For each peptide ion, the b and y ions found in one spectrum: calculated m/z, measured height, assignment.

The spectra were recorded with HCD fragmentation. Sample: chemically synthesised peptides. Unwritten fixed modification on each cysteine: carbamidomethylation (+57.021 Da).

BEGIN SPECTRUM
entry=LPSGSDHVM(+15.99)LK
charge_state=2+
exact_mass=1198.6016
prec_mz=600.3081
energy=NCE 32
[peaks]
(147.113; 6) [y1]
(211.144; 9) [b2]
(260.197; 5) [y2]
(298.176; 3) [b3]
(322.183; 1) [y5^2+]
(355.198; 1) [b4]
(379.697; 1) [y6^2+]
(397.196; 1) [b8^2+]
(407.232; 8) [y3]
(423.213; 1) [y7^2+]
(442.230; 1) [b5]
(451.724; 5) [y8^2+]
(470.713; 7) [b9^2+]
(495.240; 17) [y9^2+]
(506.301; 4) [y4]
(527.255; 1) [b10^2+]
(543.766; 100) [y10^2+]
(557.257; 2) [b6]
(643.360; 9) [y5]
(758.387; 3) [y6]
(793.384; 2) [b8]
(845.419; 3) [y7]
(902.440; 10) [y8]
(940.419; 4) [b9]
(989.472; 28) [y9]
(1053.503; 1) [b10]
(1086.525; 7) [y10]
END SPECTRUM

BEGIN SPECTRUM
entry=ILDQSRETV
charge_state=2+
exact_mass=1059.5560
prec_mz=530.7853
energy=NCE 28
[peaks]
(118.086; 2) [y1]
(219.134; 3) [y2]
(227.175; 22) [b2]
(342.202; 5) [b3]
(348.177; 1) [y3]
(360.188; 1) [y6^2+]
(417.701; 1) [y7^2+]
(421.722; 1) [b7^2+]
(470.261; 1) [b4]
(472.246; 3) [b8^2+]
(474.243; 4) [y8^2+]
(504.278; 3) [y4]
(557.293; 1) [b5]
(591.310; 12) [y5]
(713.394; 1) [b6]
(719.368; 18) [y6]
(834.395; 100) [y7]
(842.437; 3) [b7]
(943.484; 2) [b8]
(947.479; 28) [y8]
END SPECTRUM

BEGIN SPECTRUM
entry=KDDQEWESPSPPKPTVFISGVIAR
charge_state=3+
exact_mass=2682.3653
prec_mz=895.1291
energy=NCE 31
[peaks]
(175.119; 18) [y1]
(244.129; 9) [b2]
(359.156; 14) [b3]
(580.345; 14) [y11^2+]
(602.362; 30) [y6]
(616.257; 19) [b5]
(715.446; 17) [y7]
(741.446; 100) [y14^2+]
(833.488; 24) [y16^2+]
(862.515; 32) [y8]
(877.004; 48) [y17^2+]
(931.379; 16) [b7]
(941.525; 20) [y18^2+]
(961.583; 15) [y9]
(1018.411; 18) [b8]
(1034.565; 42) [y19^2+]
(1099.086; 14) [y20^2+]
(1159.683; 96) [y11]
(1202.496; 20) [b10]
(1220.629; 29) [y22^2+]
(1384.831; 11) [y13]
END SPECTRUM

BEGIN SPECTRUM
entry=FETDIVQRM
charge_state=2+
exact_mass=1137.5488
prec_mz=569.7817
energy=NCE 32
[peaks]
(150.058; 15) [y1]
(277.118; 38) [b2]
(306.159; 8) [y2]
(378.166; 3) [b3]
(434.218; 20) [y3]
(493.193; 5) [b4]
(533.286; 42) [y4]
(646.370; 36) [y5]
(761.397; 31) [y6]
(862.445; 100) [y7]
(991.488; 17) [y8]
END SPECTRUM

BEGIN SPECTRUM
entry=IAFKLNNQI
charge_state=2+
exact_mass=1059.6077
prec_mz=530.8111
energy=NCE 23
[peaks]
(132.102; 15) [y1]
(185.128; 100) [b2]
(260.160; 11) [y2]
(332.197; 9) [b3]
(374.203; 10) [y3]
(401.235; 15) [b7^2+]
(438.751; 8) [y7^2+]
(460.292; 5) [b4]
(465.264; 87) [b8^2+]
(474.269; 7) [y8^2+]
(488.246; 5) [y4]
(573.376; 10) [b5]
(601.330; 7) [y5]
(687.419; 17) [b6]
(729.425; 15) [y6]
(801.462; 24) [b7]
(876.494; 100) [y7]
(929.520; 29) [b8]
(947.531; 40) [y8]
END SPECTRUM

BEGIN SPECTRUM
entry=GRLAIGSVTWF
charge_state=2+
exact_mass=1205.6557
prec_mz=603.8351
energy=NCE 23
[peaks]
(166.086; 32) [y1]
(352.166; 50) [y2]
(398.251; 5) [b4]
(428.256; 13) [b9^2+]
(453.213; 13) [y3]
(511.335; 11) [b5]
(521.296; 23) [b10^2+]
(552.282; 2) [y4]
(568.357; 3) [b6]
(655.389; 5) [b7]
(696.335; 2) [y6]
(754.457; 38) [b8]
(855.505; 100) [b9]
(1041.584; 20) [b10]
END SPECTRUM

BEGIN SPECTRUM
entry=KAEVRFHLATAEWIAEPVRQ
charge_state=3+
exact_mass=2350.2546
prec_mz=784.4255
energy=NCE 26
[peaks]
(147.076; 19) [y1]
(250.153; 2) [y4^2+]
(303.178; 4) [y2]
(434.743; 8) [b7^2+]
(491.285; 16) [b8^2+]
(499.299; 46) [y4]
(499.775; 3) [y8^2+]
(526.804; 27) [b9^2+]
(577.327; 18) [b10^2+]
(612.846; 29) [b11^2+]
(628.341; 30) [y5]
(677.367; 85) [b12^2+]
(699.378; 100) [y6]
(770.407; 83) [b13^2+]
(812.462; 52) [y7]
(826.949; 60) [b14^2+]
(862.468; 25) [b15^2+]
(868.479; 3) [b7]
(926.989; 24) [b16^2+]
(981.563; 3) [b8]
(998.542; 31) [y8]
(1012.047; 5) [y17^2+]
(1025.049; 4) [b18^2+]
(1052.600; 3) [b9]
(1112.087; 6) [y19^2+]
(1127.584; 13) [y9]
(1198.621; 9) [y10]
(1299.669; 5) [y11]
(1353.727; 5) [b12]
(1370.706; 4) [y12]
END SPECTRUM

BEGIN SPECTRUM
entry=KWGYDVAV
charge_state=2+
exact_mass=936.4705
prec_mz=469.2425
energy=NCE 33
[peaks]
(118.086; 100) [y1]
(189.123; 66) [y2]
(288.192; 1) [y3]
(315.182; 5) [b2]
(325.650; 5) [b5^2+]
(372.203; 2) [b3]
(375.184; 1) [b6^2+]
(535.266; 9) [b4]
(623.304; 1) [y6]
(650.293; 78) [b5]
(749.362; 63) [b6]
(820.399; 25) [b7]
END SPECTRUM

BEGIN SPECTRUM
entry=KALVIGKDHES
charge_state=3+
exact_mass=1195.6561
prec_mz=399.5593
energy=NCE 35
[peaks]
(106.050; 88) [y1]
(200.139; 18) [b2]
(235.092; 5) [y2]
(308.140; 4) [y5^2+]
(313.223; 37) [b3]
(336.651; 20) [y6^2+]
(372.151; 34) [y3]
(393.193; 23) [y7^2+]
(412.292; 82) [b4]
(442.727; 17) [y8^2+]
(481.793; 17) [b9^2+]
(487.178; 31) [y4]
(499.269; 10) [y9^2+]
(534.788; 7) [y10^2+]
(546.314; 4) [b10^2+]
(615.273; 11) [y5]
(672.295; 100) [y6]
(785.379; 38) [y7]
(884.447; 13) [y8]
END SPECTRUM

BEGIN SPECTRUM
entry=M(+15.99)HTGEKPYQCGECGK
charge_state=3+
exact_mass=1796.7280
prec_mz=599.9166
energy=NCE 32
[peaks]
(147.113; 12) [y1]
(204.134; 15) [y2]
(285.102; 76) [b2]
(364.165; 23) [y3]
(386.149; 13) [b3]
(480.716; 7) [b8^2+]
(493.208; 5) [y4]
(544.745; 4) [b9^2+]
(549.721; 28) [y9^2+]
(550.229; 29) [y5]
(572.213; 11) [b5]
(613.768; 13) [y10^2+]
(700.308; 8) [b6]
(706.800; 41) [y12^2+]
(710.260; 31) [y6]
(717.792; 7) [b12^2+]
(757.324; 100) [y13^2+]
(797.808; 5) [b13^2+]
(825.854; 17) [y14^2+]
(838.318; 13) [y7]
(1001.382; 13) [y8]
(1098.434; 34) [y9]
END SPECTRUM

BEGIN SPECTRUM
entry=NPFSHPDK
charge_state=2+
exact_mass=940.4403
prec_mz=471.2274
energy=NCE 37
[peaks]
(147.113; 58) [y1]
(212.103; 13) [b2]
(262.140; 27) [y2]
(359.193; 100) [y3]
(414.206; 30) [y7^2+]
(496.251; 11) [y4]
(583.283; 46) [y5]
(730.352; 40) [y6]
(827.405; 27) [y7]
END SPECTRUM